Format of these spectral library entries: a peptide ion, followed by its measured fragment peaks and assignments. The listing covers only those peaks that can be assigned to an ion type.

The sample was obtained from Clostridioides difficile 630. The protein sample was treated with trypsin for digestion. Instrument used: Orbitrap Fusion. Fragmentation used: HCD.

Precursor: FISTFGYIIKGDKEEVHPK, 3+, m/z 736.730
```text
147.11;45 "y1"
226.15;91 "y2-18"
233.16;1000 "a2"
244.17;518 "y2"
261.16;260 "b2"
334.18;81 "internal-GYI"
368.16;62 "internal-FGY"
381.23;134 "y3"
393.18;61 "internal-STFG"
583.81;68 "y10(2+)"
738.39;61 "y6"
806.94;83 "y14(2+)"
866.48;56 "y7"
974.52;257 "y17(2+)"
1038.53;257 "y9"
1166.61;123 "y10"
1279.70;115 "y11"
```
Certainty: 99%

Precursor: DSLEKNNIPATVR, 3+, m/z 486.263
```text
169.10;40 "internal-PA"
173.13;114 "internal-SL-28"
175.07;58 "a2"
175.12;110 "y1"
183.11;21 "internal-SL-18"
201.12;48 "internal-SL"
203.07;45 "b2"
215.14;156 "internal-LE-28"
229.09;28 "internal-NN"
243.13;26 "internal-LE"
252.13;22 "internal-PAT-18"
257.16;19 "y2-17"
270.14;69 "internal-PAT"
272.17;103 "y5(2+)"
274.19;32 "y2"
298.14;47 "b3-18"
316.15;20 "b3"
357.19;29 "internal-KNN"
371.23;26 "internal-LEK"
375.23;62 "y3"
392.68;20 "b7-17(2+)"
445.19;36 "b4"
446.27;105 "y4"
525.31;42 "y5-18"
526.30;56 "y5-17"
543.33;1000 "y5"
669.32;50 "b6-18"
687.34;93 "b6"
801.37;184 "b7"
```
Certainty: 99%

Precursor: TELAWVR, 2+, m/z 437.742
```text
158.09;71 "y1-17"
159.09;246 "imm(W)"
175.12;384 "y1"
203.10;973 "a2"
231.10;558 "b2"
257.16;127 "y2-17"
460.27;298 "y3"
531.31;569 "y4"
644.39;1000 "y5"
773.43;127 "y6"
```
Certainty: 99%

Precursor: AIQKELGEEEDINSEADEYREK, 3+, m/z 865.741
```text
157.13;880 "a2"
185.13;373 "b2"
187.07;155 "internal-GE"
202.08;101 "internal-NS"
217.08;70 "internal-SE"
241.08;89 "internal-EE-18"
242.15;72 "internal-IQ"
245.08;85 "internal-ED"
257.16;128 "internal-QK"
258.14;63 "y2-18"
259.09;108 "internal-EE"
313.19;293 "b3"
316.11;149 "internal-GEE"
353.68;76 "y5-18(2+)"
356.11;120 "internal-EED-18"
374.12;140 "internal-EED"
386.20;100 "internal-QKE"
429.20;73 "internal-ELGE"
432.26;150 "y3"
441.28;101 "b4"
455.72;95 "y7(2+)"
499.29;91 "internal-IQKE"
552.31;162 "b5-18"
563.75;147 "y9(2+)"
570.33;368 "b5"
595.32;423 "y4"
612.26;67 "y10-17(2+)"
620.78;155 "y10(2+)"
621.79;116 "b11(2+)"
677.32;86 "y11(2+)"
683.41;344 "b6"
706.36;83 "y5-18"
724.36;610 "y5"
740.44;81 "b7"
799.35;62 "y13(2+)"
821.37;57 "y6-18"
822.37;64 "y6-17"
839.39;538 "y6"
869.48;174 "b8"
892.42;76 "y7-18"
893.40;76 "y7-17"
910.43;951 "y7"
948.40;89 "y16-17(2+)"
956.91;209 "y16(2+)"
1013.45;155 "y17(2+)"
1021.46;115 "y8-18"
1039.47;486 "y8"
1068.97;71 "y18-18(2+)"
1069.47;116 "y18-17(2+)"
1077.97;134 "y18(2+)"
1108.49;91 "y9-18"
1109.50;104 "y9-18 isotope"
1126.50;872 "y9"
1133.52;89 "y19-17(2+)"
1142.02;191 "y19(2+)"
1197.54;112 "y20-17(2+)"
1222.53;127 "y10-18"
1223.52;345 "y10-17"
1240.55;1000 "y10"
1242.58;795 "b11"
1353.63;185 "y11"
1451.64;61 "y12-17"
1468.66;136 "y12"
1469.67;139 "y12 isotope"
```
Certainty: 99%